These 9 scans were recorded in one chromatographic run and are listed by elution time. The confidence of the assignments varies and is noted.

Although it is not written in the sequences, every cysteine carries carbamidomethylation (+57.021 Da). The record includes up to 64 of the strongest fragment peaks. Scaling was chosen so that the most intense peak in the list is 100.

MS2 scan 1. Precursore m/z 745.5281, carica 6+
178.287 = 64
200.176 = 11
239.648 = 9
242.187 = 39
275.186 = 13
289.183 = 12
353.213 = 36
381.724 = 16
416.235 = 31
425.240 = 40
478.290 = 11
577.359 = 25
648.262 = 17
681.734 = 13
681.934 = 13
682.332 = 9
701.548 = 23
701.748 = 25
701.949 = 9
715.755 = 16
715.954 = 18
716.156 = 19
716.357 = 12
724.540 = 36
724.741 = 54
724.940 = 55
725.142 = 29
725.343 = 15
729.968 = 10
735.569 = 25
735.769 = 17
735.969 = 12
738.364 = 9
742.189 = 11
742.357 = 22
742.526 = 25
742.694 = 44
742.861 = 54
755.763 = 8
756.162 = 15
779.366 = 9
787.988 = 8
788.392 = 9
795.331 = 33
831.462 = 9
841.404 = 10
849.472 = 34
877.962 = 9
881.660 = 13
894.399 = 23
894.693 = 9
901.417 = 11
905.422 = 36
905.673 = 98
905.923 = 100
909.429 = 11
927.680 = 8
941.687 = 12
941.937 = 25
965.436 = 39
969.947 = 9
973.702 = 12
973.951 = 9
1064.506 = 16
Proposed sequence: RIHAVQGSPCVETCQHALDQLIMHSQPTHAVAVFDDENR selected as M+1
Probability correct: 85%
Calculated mass: 4466.1067 Da; Share of listed intensity explained: 34%
Fragment matches:
* 648.262 = y5+
* 795.331 = y6+
* 894.399 = y7+
* 965.436 = y8+
* 1064.506 = y9+
* 478.290 = b4+
* 239.648 = b4++
* 577.359 = b5+
* 289.183 = b5++
* 353.213 = b6++
* 381.724 = b7++
* 849.472 = b8+
* 425.240 = b8++
* 682.332 = b18+++
* 831.462 = b8-H2O+
* 416.235 = b8-H2O++
* 742.357 = precursor-H2O^6
* 742.526 = precursor-NH3^6
* 742.694 = precursor-NH3^6 M+1
* 742.861 = precursor-NH3^6 M+2

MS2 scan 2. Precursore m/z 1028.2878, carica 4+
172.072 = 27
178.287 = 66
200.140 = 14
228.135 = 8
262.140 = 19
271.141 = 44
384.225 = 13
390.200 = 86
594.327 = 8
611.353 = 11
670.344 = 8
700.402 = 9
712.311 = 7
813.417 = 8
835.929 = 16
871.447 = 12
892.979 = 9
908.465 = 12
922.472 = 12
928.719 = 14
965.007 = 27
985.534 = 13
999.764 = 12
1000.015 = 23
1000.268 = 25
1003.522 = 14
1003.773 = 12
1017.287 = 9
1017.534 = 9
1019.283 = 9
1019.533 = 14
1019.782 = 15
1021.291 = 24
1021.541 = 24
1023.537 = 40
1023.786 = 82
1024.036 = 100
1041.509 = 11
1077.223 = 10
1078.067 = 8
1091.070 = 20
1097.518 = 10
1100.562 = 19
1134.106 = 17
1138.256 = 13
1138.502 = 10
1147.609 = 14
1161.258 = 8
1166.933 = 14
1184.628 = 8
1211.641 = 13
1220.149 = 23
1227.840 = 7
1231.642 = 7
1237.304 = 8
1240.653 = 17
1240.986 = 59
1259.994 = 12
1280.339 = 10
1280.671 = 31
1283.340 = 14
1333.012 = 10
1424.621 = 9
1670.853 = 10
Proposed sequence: GNVINLSLGFSHPVDHQLPAGITAECPTQ[Ammonia-loss]TEIVLKGADK
Probability correct: 30%
Fragment matches:
* 262.140 = y2+
* 390.200 = y4+
* 922.472 = y17++
* 1280.671 = y24++
* 1003.522 = y28+++
* 1100.562 = y31+++
* 1138.256 = y32+++
* 172.072 = b2+
* 271.141 = b3+
* 384.225 = b4+
* 611.353 = b6+
* 908.465 = b17++
* 965.007 = b18++
* 1134.106 = b22++
* 1184.628 = b23++
* 1220.149 = b24++
* 1240.986 = b35+++
* 1259.994 = b36+++
* 594.327 = b6-NH3+
* 1670.853 = b16-NH3+
* 835.929 = b16-NH3++
* 1211.641 = b24-NH3++
* 1023.786 = precursor-H2O++++
* 1024.036 = precursor-NH3++++
* 200.140 = int IN-CO
* 228.135 = int IN

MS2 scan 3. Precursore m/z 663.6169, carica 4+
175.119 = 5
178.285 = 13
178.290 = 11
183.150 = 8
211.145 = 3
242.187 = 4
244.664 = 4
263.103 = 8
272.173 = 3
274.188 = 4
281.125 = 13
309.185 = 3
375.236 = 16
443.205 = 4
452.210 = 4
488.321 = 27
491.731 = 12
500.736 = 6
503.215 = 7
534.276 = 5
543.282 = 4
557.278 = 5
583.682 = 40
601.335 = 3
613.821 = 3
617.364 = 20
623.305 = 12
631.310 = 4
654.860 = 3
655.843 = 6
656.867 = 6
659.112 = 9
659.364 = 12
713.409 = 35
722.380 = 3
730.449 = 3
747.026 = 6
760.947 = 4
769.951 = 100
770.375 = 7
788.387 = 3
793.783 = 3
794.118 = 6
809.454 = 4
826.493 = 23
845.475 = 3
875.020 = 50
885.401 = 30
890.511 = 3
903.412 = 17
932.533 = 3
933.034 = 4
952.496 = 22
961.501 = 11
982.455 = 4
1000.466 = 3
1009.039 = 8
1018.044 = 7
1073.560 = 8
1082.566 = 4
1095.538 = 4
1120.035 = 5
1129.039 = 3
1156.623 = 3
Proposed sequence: E[Methyl]E[Methyl]KPEFDPILLRPVDDLELTVR
Probability correct: 25%
Other candidates: E[Methyl]EKPE[Methyl]FDPILLRPVDDLELTVR (25%); EE[Methyl]KPE[Methyl]FDPILLRPVDDLELTVR (25%); EE[Methyl]K[Methyl]PEFDPILLRPVDDLELTVR (5%)
Fragment matches under the best match:
* 175.119 = y1+
* 274.188 = y2+
* 375.236 = y3+
* 488.321 = y4+
* 244.664 = y4++
* 617.364 = y5+
* 309.185 = y5++
* 730.449 = y6+
* 845.475 = y7+
* 1156.623 = y10+
* 656.867 = y11++
* 713.409 = y12++
* 769.951 = y13++
* 826.493 = y14++
* 875.020 = y15++
* 583.682 = y15+++
* 932.533 = y16++
* 788.387 = b6+
* 903.412 = b7+
* 452.210 = b7++
* 1000.466 = b8+
* 500.736 = b8++
* 557.278 = b9++
* 613.821 = b10++
* 961.501 = b16++
* 1018.044 = b17++
* 1082.566 = b18++
* 760.947 = y13-H2O++
* 623.305 = b5-H2O+
* 770.375 = b6-H2O+
* 885.401 = b7-H2O+
* 443.205 = b7-H2O++
* 982.455 = b8-H2O+
* 491.731 = b8-H2O++
* 1095.538 = b9-H2O+
* 952.496 = b16-H2O++
* 1009.039 = b17-H2O++
* 1073.560 = b18-H2O++
* 659.112 = precursor-H2O++++
* 659.364 = precursor-NH3++++
* 183.150 = int PI-CO
* 211.145 = int PI
* 263.103 = int FD
* 933.034 = y16++ M+1

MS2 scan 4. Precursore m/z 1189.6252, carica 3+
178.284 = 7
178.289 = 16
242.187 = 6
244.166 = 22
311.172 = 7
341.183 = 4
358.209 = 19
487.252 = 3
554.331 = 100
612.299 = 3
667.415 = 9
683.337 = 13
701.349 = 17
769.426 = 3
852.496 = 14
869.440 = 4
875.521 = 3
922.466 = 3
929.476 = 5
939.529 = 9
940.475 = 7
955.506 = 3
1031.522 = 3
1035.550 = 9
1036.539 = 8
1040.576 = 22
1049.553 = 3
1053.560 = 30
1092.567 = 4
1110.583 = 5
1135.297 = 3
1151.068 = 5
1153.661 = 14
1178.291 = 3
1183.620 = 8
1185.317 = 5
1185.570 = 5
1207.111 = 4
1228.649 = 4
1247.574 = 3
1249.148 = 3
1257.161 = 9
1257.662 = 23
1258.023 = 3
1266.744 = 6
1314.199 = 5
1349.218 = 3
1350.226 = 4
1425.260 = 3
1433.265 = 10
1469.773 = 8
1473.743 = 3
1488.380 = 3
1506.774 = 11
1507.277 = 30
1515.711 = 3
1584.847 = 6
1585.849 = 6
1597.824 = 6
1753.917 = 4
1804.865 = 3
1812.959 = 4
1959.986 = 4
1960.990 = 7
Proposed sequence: TIATENAPAAIGPYVQGVDLGNM[Oxidation]IITSGQIPVNPK selected as M+1
Probability correct: 90%
Calculated mass: 3564.8498 Da; Share of listed intensity explained: 73%
Fragment matches:
* 244.166 = y2+
* 358.209 = y3+
* 554.331 = y5+
* 667.415 = y6+
* 852.496 = y8+
* 939.529 = y9+
* 1040.576 = y10+
* 1153.661 = y11+
* 1266.744 = y12+
* 1584.847 = y15+
* 1812.959 = y17+
* 1228.649 = y23++
* 1257.161 = y24++
* 1349.218 = y26++
* 1433.265 = y28++
* 701.349 = b7+
* 869.440 = b9+
* 940.475 = b10+
* 1053.560 = b11+
* 1110.583 = b12+
* 1469.773 = b15+
* 1597.824 = b16+
* 1753.917 = b18+
* 341.183 = y3-NH3+
* 612.299 = b6-H2O+
* 683.337 = b7-H2O+
* 922.466 = b10-H2O+
* 1035.550 = b11-H2O+
* 1036.539 = b11-NH3+
* 1092.567 = b12-H2O+
* 1183.620 = precursor-NH3+++
* 311.172 = int PVN
* 1257.662 = y24++ M+1
* 1585.849 = y15+ M+1

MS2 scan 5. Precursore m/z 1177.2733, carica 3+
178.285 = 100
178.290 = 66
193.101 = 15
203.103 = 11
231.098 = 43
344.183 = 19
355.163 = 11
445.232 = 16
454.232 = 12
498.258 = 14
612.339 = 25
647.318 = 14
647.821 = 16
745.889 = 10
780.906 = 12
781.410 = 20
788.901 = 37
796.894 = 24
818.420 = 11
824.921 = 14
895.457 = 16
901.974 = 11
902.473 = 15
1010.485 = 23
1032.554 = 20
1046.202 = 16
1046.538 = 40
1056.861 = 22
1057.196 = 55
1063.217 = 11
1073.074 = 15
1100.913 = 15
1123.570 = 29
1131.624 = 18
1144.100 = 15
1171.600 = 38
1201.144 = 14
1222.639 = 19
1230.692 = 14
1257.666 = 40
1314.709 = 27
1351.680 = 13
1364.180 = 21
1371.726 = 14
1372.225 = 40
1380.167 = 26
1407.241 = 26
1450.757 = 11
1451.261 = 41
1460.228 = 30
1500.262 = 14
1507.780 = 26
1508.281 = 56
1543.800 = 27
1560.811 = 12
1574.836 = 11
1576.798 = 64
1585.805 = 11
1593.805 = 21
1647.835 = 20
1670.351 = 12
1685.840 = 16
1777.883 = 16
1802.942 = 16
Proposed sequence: TEITANSADINLE[Methyl]DLITQEDVVVTLSHQGYVK
Probability correct: 25%
Other candidates: TEITANSADINLED[Methyl]LITQEDVVVTLSHQGYVK (10%)
Fragment matches under the best match:
* 818.420 = y7+
* 1032.554 = y9+
* 1131.624 = y10+
* 1230.692 = y11+
* 1802.942 = y16+
* 901.974 = y16++
* 1144.100 = y20++
* 1257.666 = y22++
* 1371.726 = y24++
* 1407.241 = y25++
* 1450.757 = y26++
* 1507.780 = y27++
* 231.098 = b2+
* 344.183 = b3+
* 445.232 = b4+
* 498.258 = b5-H2O+
* 1460.228 = b27-NH3++
* 203.103 = a2+
* 1171.600 = precursor-NH3+++
* 902.473 = y16++ M+1
* 1372.225 = y24++ M+1
* 1508.281 = y27++ M+1

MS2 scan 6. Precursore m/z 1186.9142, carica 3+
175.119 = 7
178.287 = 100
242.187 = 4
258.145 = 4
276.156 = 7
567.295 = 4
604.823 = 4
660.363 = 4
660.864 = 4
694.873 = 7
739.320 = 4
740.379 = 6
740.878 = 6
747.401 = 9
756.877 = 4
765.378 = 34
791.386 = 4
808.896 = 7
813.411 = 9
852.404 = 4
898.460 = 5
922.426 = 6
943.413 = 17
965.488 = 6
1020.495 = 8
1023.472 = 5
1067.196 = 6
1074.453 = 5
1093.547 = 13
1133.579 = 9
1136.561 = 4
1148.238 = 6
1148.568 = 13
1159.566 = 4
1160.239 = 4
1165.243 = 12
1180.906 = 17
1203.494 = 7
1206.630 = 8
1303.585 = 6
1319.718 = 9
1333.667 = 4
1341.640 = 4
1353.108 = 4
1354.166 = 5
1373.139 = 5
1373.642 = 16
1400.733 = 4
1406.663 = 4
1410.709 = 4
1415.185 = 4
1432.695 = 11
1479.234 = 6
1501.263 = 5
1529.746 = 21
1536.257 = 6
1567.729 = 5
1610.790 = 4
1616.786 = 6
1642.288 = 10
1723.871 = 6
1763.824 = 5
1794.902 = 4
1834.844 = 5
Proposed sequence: DMIQNHLLQILCMIAM[Oxidation]SPPSDLSADSIRDEK selected as M+1
Probability correct: 99%
Calculated mass: 3556.7034 Da; Share of listed intensity explained: 46%
Fragment matches:
* 276.156 = y2+
* 660.363 = y5+
* 747.401 = y6+
* 1020.495 = y9+
* 1133.579 = y10+
* 567.295 = y10++
* 1432.695 = y13+
* 1529.746 = y14+
* 765.378 = y14++
* 1616.786 = y15+
* 808.896 = y15++
* 1763.824 = y16+
* 1834.844 = y17+
* 1148.238 = y30+++
* 739.320 = b6+
* 852.404 = b7+
* 965.488 = b8+
* 1093.547 = b9+
* 1206.630 = b10+
* 1319.718 = b11+
* 740.379 = b12++
* 1610.790 = b13+
* 1723.871 = b14+
* 1794.902 = b15+
* 258.145 = y2-H2O+
* 1165.243 = precursor-CH4SO+++
* 1180.906 = precursor-NH3+++
* 740.878 = b12++ M+1
* 1148.568 = y30+++ M+1

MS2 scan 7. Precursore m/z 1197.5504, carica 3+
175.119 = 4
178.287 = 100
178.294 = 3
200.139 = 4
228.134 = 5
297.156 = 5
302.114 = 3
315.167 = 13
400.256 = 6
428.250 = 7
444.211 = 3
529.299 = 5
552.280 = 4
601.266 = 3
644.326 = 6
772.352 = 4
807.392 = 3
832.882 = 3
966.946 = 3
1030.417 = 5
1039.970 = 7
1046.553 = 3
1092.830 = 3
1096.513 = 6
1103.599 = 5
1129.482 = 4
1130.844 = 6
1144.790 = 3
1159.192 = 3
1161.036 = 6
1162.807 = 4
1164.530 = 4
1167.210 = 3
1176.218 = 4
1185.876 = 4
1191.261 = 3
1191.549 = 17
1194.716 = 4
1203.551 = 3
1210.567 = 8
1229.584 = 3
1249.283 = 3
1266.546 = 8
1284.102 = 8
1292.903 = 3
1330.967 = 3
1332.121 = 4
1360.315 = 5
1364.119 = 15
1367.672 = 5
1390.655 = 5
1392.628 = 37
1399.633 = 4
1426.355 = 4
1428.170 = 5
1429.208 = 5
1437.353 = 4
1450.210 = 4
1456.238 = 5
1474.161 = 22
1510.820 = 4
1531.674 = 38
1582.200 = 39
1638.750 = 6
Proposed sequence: VTNLTDYGCFVEIEEGVEGLVHVSEM[Oxidation]DW[Trp->Kynurenin]TNK
Probability correct: 85%
Calculated mass: 3589.6229 Da; Share of listed intensity explained: 60%
Fragment matches:
* 552.280 = y4+
* 1030.417 = y8+
* 1129.482 = y9+
* 1266.546 = y10+
* 832.882 = y14++
* 1039.970 = y18++
* 1096.513 = y19++
* 1161.036 = y20++
* 1210.567 = y21++
* 1284.102 = y22++
* 1364.119 = y23++
* 1392.628 = y24++
* 1474.161 = y25++
* 1531.674 = y26++
* 1582.200 = y27++
* 1638.750 = y28++
* 1092.830 = y28+++
* 1130.844 = y29+++
* 1164.530 = y30+++
* 315.167 = b3+
* 428.250 = b4+
* 529.299 = b5+
* 644.326 = b6+
* 807.392 = b7+
* 1399.633 = b12+
* 966.946 = y17-NH3++
* 1332.121 = y23-CH4SO++
* 297.156 = b3-H2O+
* 400.256 = a4+
* 1176.218 = precursor-CH4SO+++
* 1191.549 = precursor-H2O+++
* 200.139 = int NL-CO
* 228.134 = int NL
* 444.211 = int NLTD

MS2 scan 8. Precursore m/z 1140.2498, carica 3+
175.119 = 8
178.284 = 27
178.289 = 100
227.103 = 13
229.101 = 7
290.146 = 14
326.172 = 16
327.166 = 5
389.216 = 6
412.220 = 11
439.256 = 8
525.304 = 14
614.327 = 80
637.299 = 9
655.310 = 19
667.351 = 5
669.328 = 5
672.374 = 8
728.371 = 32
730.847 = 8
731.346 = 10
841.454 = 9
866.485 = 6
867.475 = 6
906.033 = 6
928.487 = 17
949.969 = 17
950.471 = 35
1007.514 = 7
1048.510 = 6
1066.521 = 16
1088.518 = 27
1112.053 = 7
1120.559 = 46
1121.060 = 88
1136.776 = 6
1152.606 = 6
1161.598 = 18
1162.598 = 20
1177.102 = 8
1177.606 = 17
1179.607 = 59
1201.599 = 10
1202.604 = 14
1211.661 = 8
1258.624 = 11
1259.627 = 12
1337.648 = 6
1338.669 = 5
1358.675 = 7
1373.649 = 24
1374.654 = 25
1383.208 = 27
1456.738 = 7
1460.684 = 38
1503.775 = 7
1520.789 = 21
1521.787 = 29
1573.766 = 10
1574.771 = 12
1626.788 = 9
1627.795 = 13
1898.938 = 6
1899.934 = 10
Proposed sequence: GTSVYFPSQVIPMLPEVLSN[Deamidated]GLCSLNPQVDR
Probability correct: 90%
Calculated mass: 3417.6949 Da; Share of listed intensity explained: 77%
Fragment matches:
* 175.119 = y1+
* 290.146 = y2+
* 389.216 = y3+
* 614.327 = y5+
* 728.371 = y6+
* 841.454 = y7+
* 928.487 = y8+
* 1088.518 = y9+
* 1201.599 = y10+
* 1258.624 = y11+
* 1373.649 = y12+
* 1460.684 = y13+
* 730.847 = y13++
* 1573.766 = y14+
* 1898.938 = y17+
* 949.969 = y17++
* 1120.559 = y20++
* 1177.102 = y21++
* 655.310 = b6+
* 1066.521 = b10+
* 1179.607 = b11+
* 1520.789 = b14+
* 1112.053 = y20-NH3++
* 327.166 = b4-H2O+
* 637.299 = b6-H2O+
* 1048.510 = b10-H2O+
* 1161.598 = b11-H2O+
* 1259.627 = b12-NH3+
* 227.103 = int PE
* 229.101 = int PM
* 326.172 = int PEV
* 412.220 = int PSQV
* 439.256 = int LPEV
* 525.304 = int PSQVI
* 667.351 = int PMLPEV
* 731.346 = y13++ M+1
* 950.471 = y17++ M+1
* 1121.060 = y20++ M+1
* 1162.598 = b11-H2O+ M+1
* 1177.606 = y21++ M+1
* 1202.604 = y10+ M+1
* 1374.654 = y12+ M+1
* 1521.787 = b14+ M+1
* 1574.771 = y14+ M+1
* 1899.934 = y17+ M+1

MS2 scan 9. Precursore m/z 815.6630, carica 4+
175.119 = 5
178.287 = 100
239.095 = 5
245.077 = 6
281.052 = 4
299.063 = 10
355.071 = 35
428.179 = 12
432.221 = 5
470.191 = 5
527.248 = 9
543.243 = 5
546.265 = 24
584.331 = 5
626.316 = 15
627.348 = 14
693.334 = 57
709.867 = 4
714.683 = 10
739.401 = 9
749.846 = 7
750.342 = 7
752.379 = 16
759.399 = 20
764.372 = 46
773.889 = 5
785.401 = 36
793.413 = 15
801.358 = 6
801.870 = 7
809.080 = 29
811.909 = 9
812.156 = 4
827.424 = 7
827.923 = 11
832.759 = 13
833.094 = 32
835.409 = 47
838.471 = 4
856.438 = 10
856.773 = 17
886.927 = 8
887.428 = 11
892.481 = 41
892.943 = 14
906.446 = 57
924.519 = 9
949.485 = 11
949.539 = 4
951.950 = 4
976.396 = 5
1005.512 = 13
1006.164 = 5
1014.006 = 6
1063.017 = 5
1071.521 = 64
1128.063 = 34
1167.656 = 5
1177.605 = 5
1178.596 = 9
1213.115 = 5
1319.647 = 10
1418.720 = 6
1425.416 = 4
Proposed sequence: RVE[Methyl]IDPSLLEDDKEMLEDLVAAAFNDAAR
Probability correct: 45%
Other candidates: R[Methyl]VEIDPSLLEDDKEMLEDLVAAAFNDAAR (25%); RVEID[Methyl]PSLLEDDKEMLEDLVAAAFNDAAR (20%)
Fragment matches under the best match:
* 175.119 = y1+
* 432.221 = y4+
* 546.265 = y5+
* 693.334 = y6+
* 764.372 = y7+
* 835.409 = y8+
* 906.446 = y9+
* 1005.512 = y10+
* 627.348 = b5+
* 924.519 = b8+
* 827.424 = b14++
* 892.943 = b15++
* 949.485 = b16++
* 1014.006 = b17++
* 1071.521 = b18++
* 714.683 = b18+++
* 1128.063 = b19++
* 752.379 = b19+++
* 1177.605 = b20++
* 785.401 = b20+++
* 1213.115 = b21++
* 809.080 = b21+++
* 832.759 = b22+++
* 856.438 = b23+++
* 1063.017 = b18-NH3++
* 245.077 = int ED
* 827.923 = b14++ M+1
* 833.094 = b22+++ M+1
* 856.773 = b23+++ M+1

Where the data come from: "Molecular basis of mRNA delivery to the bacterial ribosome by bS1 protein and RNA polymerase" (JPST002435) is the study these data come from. The sample comes from Escherichia coli. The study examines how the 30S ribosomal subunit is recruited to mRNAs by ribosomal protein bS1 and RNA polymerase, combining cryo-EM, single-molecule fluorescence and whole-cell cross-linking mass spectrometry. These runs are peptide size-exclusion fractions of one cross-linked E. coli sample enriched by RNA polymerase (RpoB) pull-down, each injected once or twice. Experimental condition: fraction: peptide SEC fraction 5. enzyme=trypsin. Acquisition details: instrument Orbitrap Fusion Lumos, fragmentation HCD.